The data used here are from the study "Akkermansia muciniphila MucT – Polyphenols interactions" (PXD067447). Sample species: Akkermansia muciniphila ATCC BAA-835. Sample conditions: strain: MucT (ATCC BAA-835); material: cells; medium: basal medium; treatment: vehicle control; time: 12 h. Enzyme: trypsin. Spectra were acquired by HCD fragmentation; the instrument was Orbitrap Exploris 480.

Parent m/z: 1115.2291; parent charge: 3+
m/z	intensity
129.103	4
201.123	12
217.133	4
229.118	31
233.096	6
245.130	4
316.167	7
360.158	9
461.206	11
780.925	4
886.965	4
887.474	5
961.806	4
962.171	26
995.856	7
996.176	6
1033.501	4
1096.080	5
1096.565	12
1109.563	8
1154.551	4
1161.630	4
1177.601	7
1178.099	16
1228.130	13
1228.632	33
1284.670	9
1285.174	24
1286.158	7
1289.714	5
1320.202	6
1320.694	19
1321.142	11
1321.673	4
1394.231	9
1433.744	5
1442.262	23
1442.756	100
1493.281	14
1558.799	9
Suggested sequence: VEMTPFALTYSMSLPDRDKPLLNELSGYR - 0.90
Formula: C149H235N37O46S2 | Theoretical neutral mass: 3342.6628 Da | Precursor error: +0.8 ppm | Bond coverage: 12 of 28 | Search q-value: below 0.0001 | Source protein: ATP-dependent zinc metalloprotease FtsH (ftsH, B2UMY1) | Location: 101-129 | Protein's organism: Akkermansia muciniphila | Observed mass: 3342.665 Da
Fragment ions:
y21++ 13C 1228.632
b2+ 229.118
y22++ 13C 1285.174
y25++ 1442.262
y23++ 13C 1320.694
y20++ 13C 1178.099
y21++ 1228.130
a2+ 201.123
b4+ 461.206
b3+ 360.158
y22++ 1284.670
p-NH3+++ 1109.563
y20++ 1177.601
internal-PFA 316.167
y23++ 1320.202
y15++ 13C 887.474
y19++ 1096.080
y25-NH3++ 1433.744
y11+ 1289.714
y13++ 780.925
y15++ 886.965
y10+ 1161.630